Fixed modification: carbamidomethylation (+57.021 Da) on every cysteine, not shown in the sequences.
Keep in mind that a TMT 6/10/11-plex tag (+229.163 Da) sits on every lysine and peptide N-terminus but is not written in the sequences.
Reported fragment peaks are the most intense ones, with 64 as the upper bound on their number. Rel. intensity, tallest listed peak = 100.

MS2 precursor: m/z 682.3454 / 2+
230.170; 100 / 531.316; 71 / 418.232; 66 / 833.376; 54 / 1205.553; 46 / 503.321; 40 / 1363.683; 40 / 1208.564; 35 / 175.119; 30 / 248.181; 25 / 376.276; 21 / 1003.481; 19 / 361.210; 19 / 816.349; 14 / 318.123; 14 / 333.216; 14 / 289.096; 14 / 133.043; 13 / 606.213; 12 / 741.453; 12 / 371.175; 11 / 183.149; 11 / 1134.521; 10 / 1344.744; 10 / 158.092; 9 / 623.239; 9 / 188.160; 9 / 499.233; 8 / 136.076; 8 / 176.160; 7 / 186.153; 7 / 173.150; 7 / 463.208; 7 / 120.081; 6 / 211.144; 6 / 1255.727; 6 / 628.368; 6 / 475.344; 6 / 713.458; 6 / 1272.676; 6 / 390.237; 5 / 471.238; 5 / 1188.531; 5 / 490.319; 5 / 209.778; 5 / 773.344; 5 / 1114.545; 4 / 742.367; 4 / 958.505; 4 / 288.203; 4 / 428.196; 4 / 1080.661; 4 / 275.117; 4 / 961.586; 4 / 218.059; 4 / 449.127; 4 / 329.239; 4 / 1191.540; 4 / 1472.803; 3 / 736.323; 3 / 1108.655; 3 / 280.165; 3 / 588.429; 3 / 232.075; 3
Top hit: MGIPICGACR (99%)
Monoisotopic mass: 1362.6773 Da | Neutral mass: 1362.676 Da | Residues the ladder does not order: A8-C9
Marked peaks: 175.119 y1 +R; 463.208 y4 +GAC; 623.239 y5 +C; 736.323 y6 +I; 833.376 y7 +P; 1003.481 y9 +GI; 361.210 b1 +M; 418.232 b2 +G; 531.316 b3 +I; 628.368 b4 +P; 741.453 b5 +I; 958.505 b7 +CG; 158.092 y1-NH3; 318.123 y2-NH3; 606.213 y5-NH3; 816.349 y7-NH3; 333.216 a1; 390.237 a2; 503.321 a3; 713.458 a5; 1363.683 parent; 183.149 internal-IP-CO; 211.144 internal-IP; 218.059 internal-CG; 232.075 internal-AC; 289.096 internal-CGA; 371.175 internal-PIC; 428.196 internal-PICG; 449.127 internal-CGAC; 499.233 internal-PICGA; 133.043 imm(C(cam)); 230.170 whole tag

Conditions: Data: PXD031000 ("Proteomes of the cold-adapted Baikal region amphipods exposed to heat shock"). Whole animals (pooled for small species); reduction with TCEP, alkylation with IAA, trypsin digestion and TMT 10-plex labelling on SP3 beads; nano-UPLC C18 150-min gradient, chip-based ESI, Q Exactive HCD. Enzymatic digestion was performed using trypsin. Which instrument? Q Exactive. Multiply charged fragments may be listed at their singly charged m/z, since the data were charge-deconvoluted.